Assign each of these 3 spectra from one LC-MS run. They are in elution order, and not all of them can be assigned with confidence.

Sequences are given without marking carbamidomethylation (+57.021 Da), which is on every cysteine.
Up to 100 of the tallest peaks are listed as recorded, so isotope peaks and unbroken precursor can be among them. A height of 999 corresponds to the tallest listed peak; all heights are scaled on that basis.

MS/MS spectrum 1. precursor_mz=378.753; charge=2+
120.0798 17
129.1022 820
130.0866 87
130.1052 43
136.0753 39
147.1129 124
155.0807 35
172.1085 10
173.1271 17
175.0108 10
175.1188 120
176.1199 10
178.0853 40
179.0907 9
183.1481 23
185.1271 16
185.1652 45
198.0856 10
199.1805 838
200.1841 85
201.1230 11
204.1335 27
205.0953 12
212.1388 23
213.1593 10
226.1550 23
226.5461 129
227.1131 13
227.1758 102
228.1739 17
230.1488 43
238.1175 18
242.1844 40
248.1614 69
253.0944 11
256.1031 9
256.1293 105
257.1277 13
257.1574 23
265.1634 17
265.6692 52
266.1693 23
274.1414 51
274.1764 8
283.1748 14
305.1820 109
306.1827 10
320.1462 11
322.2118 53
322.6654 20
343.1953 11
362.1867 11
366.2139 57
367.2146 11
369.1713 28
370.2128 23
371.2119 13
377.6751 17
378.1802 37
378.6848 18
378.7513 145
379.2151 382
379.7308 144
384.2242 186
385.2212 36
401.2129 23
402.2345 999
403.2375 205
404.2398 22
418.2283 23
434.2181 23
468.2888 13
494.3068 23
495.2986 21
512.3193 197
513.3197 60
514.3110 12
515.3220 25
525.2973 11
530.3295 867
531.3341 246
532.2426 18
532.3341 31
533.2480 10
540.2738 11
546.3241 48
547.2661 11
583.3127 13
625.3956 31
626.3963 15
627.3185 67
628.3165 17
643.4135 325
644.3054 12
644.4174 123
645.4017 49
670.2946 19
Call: LIKPGTK, strong, 95%
Chemical formula: C35H65N9O9
Bond coverage: 6 of 6
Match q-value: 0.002
Explained peaks: y1-H2O = 129.1022; y1-NH3 = 130.0866; y1-H2O iso1 = 130.1052; y1 = 147.1129; PG internal = 155.0807; a2 = 199.1805; a2 iso1 = 200.1841; KP internal = 226.1550; b2 = 227.1758; y2-H2O = 230.1488; PGT-H2O internal = 238.1175; IK internal = 242.1844; y2 = 248.1614; PGT internal = 256.1293; y5-NH3 2+ = 257.1574; y5 2+ = 265.6692; y5 2+ iso1 = 266.1693; KPG internal = 283.1748; y3 = 305.1820; y3 iso1 = 306.1827; y6 2+ = 322.2118; parent 2+ = 378.7513; y4-H2O = 384.2242; y4 = 402.2345; y4 iso1 = 403.2375; y4 iso2 = 404.2398; y5-H2O = 512.3193; y5-H2O iso1 = 513.3197; y5 = 530.3295; y5 iso1 = 531.3341; y5 iso2 = 532.3341; y6 = 643.4135; y6 iso1 = 644.4174

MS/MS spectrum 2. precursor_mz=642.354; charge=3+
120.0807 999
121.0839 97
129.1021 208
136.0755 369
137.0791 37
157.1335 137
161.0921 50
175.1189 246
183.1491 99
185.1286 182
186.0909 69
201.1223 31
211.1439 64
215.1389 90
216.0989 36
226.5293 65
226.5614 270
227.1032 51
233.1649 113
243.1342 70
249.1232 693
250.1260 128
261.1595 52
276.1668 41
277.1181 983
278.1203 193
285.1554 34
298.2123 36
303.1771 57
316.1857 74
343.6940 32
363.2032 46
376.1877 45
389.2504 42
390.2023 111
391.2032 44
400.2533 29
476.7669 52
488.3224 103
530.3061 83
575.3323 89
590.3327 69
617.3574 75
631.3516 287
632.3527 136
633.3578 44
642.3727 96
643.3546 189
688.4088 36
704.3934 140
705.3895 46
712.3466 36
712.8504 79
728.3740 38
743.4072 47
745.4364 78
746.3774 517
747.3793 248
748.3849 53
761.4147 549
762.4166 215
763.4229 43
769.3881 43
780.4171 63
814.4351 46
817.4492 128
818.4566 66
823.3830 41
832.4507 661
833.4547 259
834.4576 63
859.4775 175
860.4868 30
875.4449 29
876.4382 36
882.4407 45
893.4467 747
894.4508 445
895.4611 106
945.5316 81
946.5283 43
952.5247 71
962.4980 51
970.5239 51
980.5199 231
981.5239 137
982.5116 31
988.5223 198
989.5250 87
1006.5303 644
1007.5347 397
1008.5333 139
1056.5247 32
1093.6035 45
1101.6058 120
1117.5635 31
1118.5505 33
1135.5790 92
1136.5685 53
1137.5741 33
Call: no peptide assigned

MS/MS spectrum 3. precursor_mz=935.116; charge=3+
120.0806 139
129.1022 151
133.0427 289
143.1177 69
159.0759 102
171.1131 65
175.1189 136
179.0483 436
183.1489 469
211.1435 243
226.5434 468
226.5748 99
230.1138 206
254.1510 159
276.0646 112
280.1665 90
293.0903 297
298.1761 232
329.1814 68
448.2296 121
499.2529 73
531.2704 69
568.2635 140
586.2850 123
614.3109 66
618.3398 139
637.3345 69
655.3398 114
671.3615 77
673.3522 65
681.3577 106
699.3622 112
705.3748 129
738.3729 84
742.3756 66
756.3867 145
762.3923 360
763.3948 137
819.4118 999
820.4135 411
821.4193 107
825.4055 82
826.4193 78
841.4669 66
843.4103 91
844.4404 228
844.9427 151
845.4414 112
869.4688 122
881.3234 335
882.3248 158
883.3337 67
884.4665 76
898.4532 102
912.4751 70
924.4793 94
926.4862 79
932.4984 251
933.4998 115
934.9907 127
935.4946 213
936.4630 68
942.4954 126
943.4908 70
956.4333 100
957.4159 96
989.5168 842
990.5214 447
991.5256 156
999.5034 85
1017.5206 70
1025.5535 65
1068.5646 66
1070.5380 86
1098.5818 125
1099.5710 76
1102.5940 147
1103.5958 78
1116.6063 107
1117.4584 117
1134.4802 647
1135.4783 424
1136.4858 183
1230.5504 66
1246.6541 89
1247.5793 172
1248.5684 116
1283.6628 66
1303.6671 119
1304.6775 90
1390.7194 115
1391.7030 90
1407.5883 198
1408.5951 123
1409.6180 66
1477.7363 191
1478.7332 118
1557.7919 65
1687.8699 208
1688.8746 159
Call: unassigned

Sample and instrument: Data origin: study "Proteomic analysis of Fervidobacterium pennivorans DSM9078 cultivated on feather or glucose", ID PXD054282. The analysed material came from Fervidobacterium pennivorans DSM 9078. Recorded for this sample: strain: DSM 9078; genome: CP003260. Cleavage enzyme: trypsin. Measured on Orbitrap Exploris 480.